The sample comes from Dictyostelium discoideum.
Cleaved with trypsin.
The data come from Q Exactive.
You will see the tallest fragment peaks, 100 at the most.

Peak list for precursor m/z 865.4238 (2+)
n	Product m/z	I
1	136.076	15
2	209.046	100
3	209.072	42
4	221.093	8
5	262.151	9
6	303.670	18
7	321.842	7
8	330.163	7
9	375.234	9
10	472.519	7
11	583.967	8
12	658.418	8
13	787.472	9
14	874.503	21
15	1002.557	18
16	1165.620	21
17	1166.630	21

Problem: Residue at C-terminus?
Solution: Arginine, i.e. R.

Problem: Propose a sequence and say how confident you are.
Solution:
- YGSQEYQSEVALLSR (confidence 0.99)

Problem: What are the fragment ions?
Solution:
* 136.076 = imm(Y)
* 221.093 = b_2
* 262.151 = y_2
* 375.234 = y_3
* 658.418 = y_6
* 787.472 = y_7
* 874.503 = y_8
* 1002.557 = y_9
* 1165.620 = y_10
* 1166.630 = y_10 isotope

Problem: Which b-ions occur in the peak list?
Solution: b2.

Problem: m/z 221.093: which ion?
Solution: The m/z 221.093 peak is b_2, meaning the first 2 residues (YG), charge 1+.